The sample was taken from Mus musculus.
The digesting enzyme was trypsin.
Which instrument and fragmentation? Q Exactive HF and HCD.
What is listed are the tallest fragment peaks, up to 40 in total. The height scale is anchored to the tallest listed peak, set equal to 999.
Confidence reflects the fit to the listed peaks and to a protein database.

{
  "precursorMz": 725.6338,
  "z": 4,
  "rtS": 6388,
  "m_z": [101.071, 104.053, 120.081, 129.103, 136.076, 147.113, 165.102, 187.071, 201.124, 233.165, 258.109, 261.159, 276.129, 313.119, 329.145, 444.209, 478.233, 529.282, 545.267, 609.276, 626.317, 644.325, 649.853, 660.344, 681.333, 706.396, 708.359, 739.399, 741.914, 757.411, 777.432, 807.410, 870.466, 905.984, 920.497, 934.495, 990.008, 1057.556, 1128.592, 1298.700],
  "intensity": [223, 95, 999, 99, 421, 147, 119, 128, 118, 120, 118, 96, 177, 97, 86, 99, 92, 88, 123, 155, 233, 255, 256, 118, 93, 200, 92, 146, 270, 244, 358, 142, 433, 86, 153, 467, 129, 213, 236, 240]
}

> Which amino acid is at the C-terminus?
Lysine (K).

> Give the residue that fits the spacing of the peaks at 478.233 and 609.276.
The separation is 131.043, consistent with methionine (M) at residue mass 131.040.

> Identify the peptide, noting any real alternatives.
1. LSDQTVLFQGAGEAALGIAHLVVMAMEK 99%

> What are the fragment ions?
* 147.113 = y1
* 478.233 = y4
* 609.276 = y5
* 807.410 = y7
* 920.497 = y8
* 1057.556 = y9
* 529.282 = y9²⁺
* 1128.592 = y10
* 1298.700 = y12
* 649.853 = y12²⁺
* 706.396 = y13²⁺
* 741.914 = y14²⁺
* 777.432 = y15²⁺
* 870.466 = y17²⁺
* 905.984 = y18²⁺
* 934.495 = y19²⁺
* 201.124 = b2
* 444.209 = b4
* 644.325 = b6
* 757.411 = b7
* 129.103 = y1-H2O
* 990.008 = y20-NH3²⁺
* 626.317 = b6-H2O
* 739.399 = b7-H2O
* 187.071 = int. GE
* 233.165 = int. LF-CO
* 258.109 = int. AGE
* 261.159 = int. LF
* 329.145 = int. AGEA
* 101.071 = Q immonium
* 104.053 = M immonium
* 120.081 = F immonium

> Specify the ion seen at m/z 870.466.
At m/z 870.466: y17²⁺, corresponding to the last 17 residues (GEAALGIAHLVVMAMEK), charge 2+.

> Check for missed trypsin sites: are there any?
Zero.

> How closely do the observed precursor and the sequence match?
The m/z calculates to 725.6319, so the error is +2.7 ppm.